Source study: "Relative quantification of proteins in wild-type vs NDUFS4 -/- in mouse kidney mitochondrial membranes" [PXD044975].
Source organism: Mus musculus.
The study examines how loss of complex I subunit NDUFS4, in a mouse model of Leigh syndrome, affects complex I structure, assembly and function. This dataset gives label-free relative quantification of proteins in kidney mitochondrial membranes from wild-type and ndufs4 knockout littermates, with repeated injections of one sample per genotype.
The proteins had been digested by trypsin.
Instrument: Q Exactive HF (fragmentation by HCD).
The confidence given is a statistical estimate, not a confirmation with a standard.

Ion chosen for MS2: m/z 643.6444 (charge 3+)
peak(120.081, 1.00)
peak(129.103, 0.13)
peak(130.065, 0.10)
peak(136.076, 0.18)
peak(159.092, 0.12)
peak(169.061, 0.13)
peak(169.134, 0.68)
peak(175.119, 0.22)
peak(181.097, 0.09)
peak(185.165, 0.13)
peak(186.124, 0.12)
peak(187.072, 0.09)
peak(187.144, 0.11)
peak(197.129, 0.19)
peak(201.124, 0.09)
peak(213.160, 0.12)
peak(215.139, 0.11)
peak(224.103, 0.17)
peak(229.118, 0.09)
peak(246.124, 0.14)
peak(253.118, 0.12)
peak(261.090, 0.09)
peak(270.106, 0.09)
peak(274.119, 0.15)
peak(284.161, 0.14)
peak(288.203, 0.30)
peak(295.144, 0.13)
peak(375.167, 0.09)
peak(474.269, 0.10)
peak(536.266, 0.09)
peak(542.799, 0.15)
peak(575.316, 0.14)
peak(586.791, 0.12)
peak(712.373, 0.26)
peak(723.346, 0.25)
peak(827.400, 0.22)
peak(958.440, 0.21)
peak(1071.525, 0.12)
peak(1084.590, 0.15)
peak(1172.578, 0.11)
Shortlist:
1. EGTPVSWTLMDHTGELR (near certain, 99%)
Formula: C83H129N23O28S; Calculated mass: 1927.9098 Da; Error: +0.8 ppm; Cleavages seen: 11 of 16; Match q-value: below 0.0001; Protein: Glycine N-acyltransferase-like protein Keg1 (Keg1, Q9DCY0); Termini: one end was not made by the enzyme; Residues whose order the peaks leave open: E1-G2, T3-V5, S6-W7, G14-E15
Labelled peaks:
288.203  y2
712.373  y6
723.346  y12^2
175.119  y1
827.400  y7
958.440  y8
575.316  y5
284.161  internal PVS
169.061  b2-H2O
1071.525  y9
586.791  y10^2
159.092  imm. W
1172.578  y10
474.269  y4
270.106  b3-H2O
536.266  y9^2
375.167  internal SWT
187.072  b2